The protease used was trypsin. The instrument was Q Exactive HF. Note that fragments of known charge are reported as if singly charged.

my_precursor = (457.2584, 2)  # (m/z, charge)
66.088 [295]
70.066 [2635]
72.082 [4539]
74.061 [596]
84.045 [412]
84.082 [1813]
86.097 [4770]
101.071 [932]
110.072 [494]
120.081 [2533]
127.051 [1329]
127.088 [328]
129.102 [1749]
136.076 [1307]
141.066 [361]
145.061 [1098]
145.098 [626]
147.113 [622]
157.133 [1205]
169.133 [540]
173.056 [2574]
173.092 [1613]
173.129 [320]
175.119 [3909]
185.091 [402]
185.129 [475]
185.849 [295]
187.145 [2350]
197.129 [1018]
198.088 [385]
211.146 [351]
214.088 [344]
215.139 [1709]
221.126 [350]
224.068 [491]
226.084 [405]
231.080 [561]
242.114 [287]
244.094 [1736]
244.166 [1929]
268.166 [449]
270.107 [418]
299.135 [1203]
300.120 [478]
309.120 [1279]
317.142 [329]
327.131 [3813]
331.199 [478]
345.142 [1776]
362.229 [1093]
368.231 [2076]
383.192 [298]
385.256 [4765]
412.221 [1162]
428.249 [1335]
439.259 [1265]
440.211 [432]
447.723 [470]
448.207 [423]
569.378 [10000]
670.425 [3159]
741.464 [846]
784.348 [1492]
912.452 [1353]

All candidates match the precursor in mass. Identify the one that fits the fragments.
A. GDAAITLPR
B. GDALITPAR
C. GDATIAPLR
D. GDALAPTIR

Choose C, GDATIAPLR. Matches among the b and y ions: 6 for A, 5 for B, 8 for C and 5 for D.

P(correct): 0.99
Peak annotations: 70.066 -> Imm-P; 74.061 -> Imm-T; 86.097 -> Imm-L/I; 145.061 -> a(2); 145.098 -> int(AT-28); 157.133 -> int(IA-28); 173.056 -> b(2); 173.092 -> int(AT); 175.119 -> y(1); 185.129 -> int(IA); 187.145 -> int(TI-28); 197.129 -> int(TI-18); 211.146 -> int(PL); 215.139 -> int(TI); 226.084 -> b(3)-18; 244.094 -> b(3); 327.131 -> b(4)-18; 345.142 -> b(4); 362.229 -> y(7)-18^2; 368.231 -> y(3)-17; 385.256 -> y(3); 440.211 -> b(5)-18; 569.378 -> y(5); 670.425 -> y(6); 741.464 -> y(7)